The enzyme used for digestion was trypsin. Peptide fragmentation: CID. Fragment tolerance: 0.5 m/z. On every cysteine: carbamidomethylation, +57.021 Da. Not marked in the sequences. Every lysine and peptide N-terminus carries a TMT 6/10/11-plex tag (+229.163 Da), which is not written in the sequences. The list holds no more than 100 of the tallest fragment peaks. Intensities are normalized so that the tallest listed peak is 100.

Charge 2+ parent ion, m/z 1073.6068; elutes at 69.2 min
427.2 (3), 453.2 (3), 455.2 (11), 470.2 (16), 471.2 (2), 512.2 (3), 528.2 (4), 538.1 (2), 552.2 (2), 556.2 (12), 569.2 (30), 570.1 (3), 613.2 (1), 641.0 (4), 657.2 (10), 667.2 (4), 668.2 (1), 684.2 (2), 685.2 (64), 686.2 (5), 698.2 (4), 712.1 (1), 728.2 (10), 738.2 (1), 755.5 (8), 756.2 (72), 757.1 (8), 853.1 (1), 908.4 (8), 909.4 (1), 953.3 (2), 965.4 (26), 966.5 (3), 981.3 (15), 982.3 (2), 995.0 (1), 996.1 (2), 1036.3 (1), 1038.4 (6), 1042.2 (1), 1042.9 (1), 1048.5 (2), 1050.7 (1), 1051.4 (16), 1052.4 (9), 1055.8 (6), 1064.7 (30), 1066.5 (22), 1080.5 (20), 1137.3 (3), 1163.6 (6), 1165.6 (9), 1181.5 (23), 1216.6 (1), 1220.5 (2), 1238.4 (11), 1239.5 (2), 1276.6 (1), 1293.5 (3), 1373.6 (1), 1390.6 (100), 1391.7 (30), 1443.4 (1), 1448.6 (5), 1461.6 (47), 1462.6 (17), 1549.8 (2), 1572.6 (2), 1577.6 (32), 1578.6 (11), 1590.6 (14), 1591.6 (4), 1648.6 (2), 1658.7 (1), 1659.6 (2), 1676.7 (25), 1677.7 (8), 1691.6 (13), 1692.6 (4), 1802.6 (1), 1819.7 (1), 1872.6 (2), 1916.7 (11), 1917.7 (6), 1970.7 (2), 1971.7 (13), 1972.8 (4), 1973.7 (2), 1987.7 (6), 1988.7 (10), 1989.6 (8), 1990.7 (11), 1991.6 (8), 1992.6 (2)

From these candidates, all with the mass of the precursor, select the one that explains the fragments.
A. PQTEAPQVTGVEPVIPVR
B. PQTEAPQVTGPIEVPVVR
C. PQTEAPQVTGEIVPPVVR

Answer: B, PQTEAPQVTGPIEVPVVR. The matched b and y ions number 21 for A, 27 for B and 23 for C.

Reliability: almost certain
Assigned peaks:
427.2 a2+
453.2 y4-NH3+
455.2 b2+
470.2 y4+
471.2 y4+ isotope
528.2 a3+
556.2 b3+
569.2 y5+
570.1 y5+ isotope
657.2 a4+
667.2 b4-H2O+
685.2 b4+
686.2 b4+ isotope
698.2 y6+
728.2 a5+
756.2 b5+
757.1 b5+ isotope
908.4 y8+
909.4 y8+ isotope
953.3 a7+
965.4 y9+
966.5 y9+ isotope
981.3 b7+
982.3 b7+ isotope
1048.5 y10-H2O+
1064.7 precursor-H2O++
1066.5 y10+
1080.5 b8+
1163.6 b9-H2O+
1165.6 y11+
1181.5 b9+
1238.4 b10+
1239.5 b10+ isotope
1293.5 y12+
1390.6 y13+
1391.7 y13+ isotope
1448.6 b12+
1461.6 y14+
1462.6 y14+ isotope
1572.6 y15-H2O+
1577.6 b13+
1578.6 b13+ isotope
1590.6 y15+
1591.6 y15+ isotope
1676.7 b14+
1677.7 b14+ isotope
1691.6 y16+
1692.6 y16+ isotope
1971.7 b17+
1972.8 b17+ isotope